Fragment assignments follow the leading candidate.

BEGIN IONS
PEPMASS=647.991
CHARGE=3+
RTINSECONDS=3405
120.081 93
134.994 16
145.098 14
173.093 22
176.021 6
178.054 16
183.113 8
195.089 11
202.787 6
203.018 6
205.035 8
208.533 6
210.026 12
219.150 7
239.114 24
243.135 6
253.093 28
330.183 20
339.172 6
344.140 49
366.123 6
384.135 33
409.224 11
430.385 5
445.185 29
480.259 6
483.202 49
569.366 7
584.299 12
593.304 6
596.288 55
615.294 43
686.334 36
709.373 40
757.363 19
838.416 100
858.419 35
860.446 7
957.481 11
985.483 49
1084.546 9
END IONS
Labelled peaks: 344.140 y3 | 445.185 y4 | 615.294 y6 | 686.334 y7 | 757.363 y8 | 858.419 y9 | 957.481 y10 | 253.093 b2 | 384.135 b3 | 483.202 b4 | 596.288 b5 | 709.373 b6 | 838.416 b7 | 985.483 b8 | 1084.546 b9 | 593.304 b10^2 | 366.123 b3-H2O | 584.299 b10-H2O^2 | 145.098 int TA-CO | 173.093 int TA | 195.089 int HG | 239.114 int TH | 243.135 int LE | 409.224 int GITH | 120.081 immonium F
Proposed peptide: DHMVLLEFVTAAGITHGM, secure, 99%
Mods: none
Share of listed intensity explained: 85%
Bonds covered: 13 of 17
Protein's organism: Aequorea victoria
Cleavage: one end was not made by the enzyme

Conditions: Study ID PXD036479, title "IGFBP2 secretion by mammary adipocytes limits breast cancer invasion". Sample: Homo sapiens. Recorded for this sample: material: conditioned medium; extract: GFP-trap immunoprecipitation after DTBP cross-linking. The digestion used trypsin. Mass spectrometer: Q Exactive HF. Fragmentation method: HCD.